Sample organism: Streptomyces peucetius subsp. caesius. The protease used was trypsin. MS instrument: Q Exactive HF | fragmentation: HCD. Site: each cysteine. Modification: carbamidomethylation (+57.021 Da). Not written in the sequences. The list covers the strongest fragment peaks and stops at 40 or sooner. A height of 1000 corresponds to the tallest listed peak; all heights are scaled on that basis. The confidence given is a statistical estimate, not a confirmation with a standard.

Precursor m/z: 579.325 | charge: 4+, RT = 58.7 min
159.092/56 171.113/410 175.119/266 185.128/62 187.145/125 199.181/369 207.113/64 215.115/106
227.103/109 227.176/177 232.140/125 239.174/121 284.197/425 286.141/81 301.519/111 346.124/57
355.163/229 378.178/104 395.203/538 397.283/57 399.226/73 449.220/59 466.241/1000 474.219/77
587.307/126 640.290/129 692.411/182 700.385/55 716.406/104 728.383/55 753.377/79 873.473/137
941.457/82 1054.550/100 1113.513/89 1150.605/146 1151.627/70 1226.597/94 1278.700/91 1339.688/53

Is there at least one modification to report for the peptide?
None.

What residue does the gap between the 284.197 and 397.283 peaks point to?
Here the gap is 113.086, a match for leucine or isoleucine (L/I) with its residue mass of 113.084.

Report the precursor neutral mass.
2313.271 Da. Working: subtract the proton mass 1.00728 from the m/z, then multiply by 4.

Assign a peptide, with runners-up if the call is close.
AVIIGDPEQIKSEELLLAYGR
Confidence: confident

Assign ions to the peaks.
{"b2": 171.113, "y1": 175.119, "int(LA)": 185.128, "int(II-CO)": 199.181, "y2-NH3": 215.115, "int(PE)": 227.103, "int(II)": 227.176, "y2": 232.140, "b3": 284.197, "int(IGD)": 286.141, "int(SEE)": 346.124, "int(PEQ)": 355.163, "y3-NH3": 378.178, "y3": 395.203, "b4": 397.283, "int(IIGD)": 399.226, "y4-NH3": 449.220, "y4": 466.241, "int(KSEE)": 474.219, "y6": 692.411, "y15++": 873.473, "y10": 1150.605, "y11": 1278.700}

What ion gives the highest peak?
The peak at m/z 466.241 belongs to y4, i.e. the last 4 residues (AYGR), charge 1+.

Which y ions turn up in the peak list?
y1, y2, y3, y4, y6, y10, y11 and y15.